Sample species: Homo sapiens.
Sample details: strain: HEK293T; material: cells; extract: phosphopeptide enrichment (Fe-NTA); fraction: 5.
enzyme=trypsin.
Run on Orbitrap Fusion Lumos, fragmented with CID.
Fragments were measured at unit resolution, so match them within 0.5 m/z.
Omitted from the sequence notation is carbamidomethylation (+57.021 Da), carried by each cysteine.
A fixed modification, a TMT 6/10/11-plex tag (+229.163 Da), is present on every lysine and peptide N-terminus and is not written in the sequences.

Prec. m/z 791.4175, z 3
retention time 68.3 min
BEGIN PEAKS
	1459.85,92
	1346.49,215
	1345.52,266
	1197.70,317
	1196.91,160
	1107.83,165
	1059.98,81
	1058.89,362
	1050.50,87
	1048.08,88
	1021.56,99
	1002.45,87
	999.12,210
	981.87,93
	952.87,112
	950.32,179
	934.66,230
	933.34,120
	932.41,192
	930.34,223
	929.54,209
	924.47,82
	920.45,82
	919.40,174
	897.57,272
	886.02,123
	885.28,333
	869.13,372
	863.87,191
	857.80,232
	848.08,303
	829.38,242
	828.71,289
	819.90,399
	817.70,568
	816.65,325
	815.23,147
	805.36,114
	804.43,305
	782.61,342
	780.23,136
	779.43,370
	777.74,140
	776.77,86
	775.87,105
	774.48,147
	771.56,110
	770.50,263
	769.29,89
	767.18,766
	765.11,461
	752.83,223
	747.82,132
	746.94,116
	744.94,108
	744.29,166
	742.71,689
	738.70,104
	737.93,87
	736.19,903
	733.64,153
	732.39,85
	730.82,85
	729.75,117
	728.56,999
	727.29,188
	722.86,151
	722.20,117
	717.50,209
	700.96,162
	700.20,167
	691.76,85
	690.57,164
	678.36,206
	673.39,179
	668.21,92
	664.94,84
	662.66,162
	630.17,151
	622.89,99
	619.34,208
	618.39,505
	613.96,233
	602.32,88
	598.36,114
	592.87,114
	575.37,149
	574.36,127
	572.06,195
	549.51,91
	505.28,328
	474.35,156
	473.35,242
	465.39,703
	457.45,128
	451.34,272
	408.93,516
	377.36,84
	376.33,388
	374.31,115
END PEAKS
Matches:
1) KCS[+79.9663]LPAEEDSVLEK (0.99)
Modified residues: phosphorylation on S3 | Formula: C91[13C]12H174N20[15N]3O35PS | Bond coverage: 9 of 13 | Precursor neutral mass: 2371.231 Da
Annotated peaks:
| m/z | ion |
|---|---|
| 376.33 | y1 |
| 505.28 | y2 |
| 618.39 | y3 |
| 717.50 | y4 |
| 804.43 | y5 |
| 919.40 | y6 |
| 673.39 | y10++ |
| 374.31 | b2++ |
| 598.36 | b6++ |
| 727.29 | b8++ |
| 934.66 | b12++ |
| 999.12 | b13++ |
| 408.93 | b3-H3PO4++ |
| 929.54 | b4-H3PO4 |
| 465.39 | b4-H3PO4++ |
| 549.51 | b6-H3PO4++ |
| 613.96 | b7-H3PO4++ |
| 678.36 | b8-H3PO4++ |
| 736.19 | b9-H3PO4++ |
| 779.43 | b10-H3PO4++ |
| 869.13 | b11-H2O++ |
| 377.36 | y1 isotope |
| 619.34 | y3 isotope |
| 805.36 | y5 isotope |
| 920.45 | y6 isotope |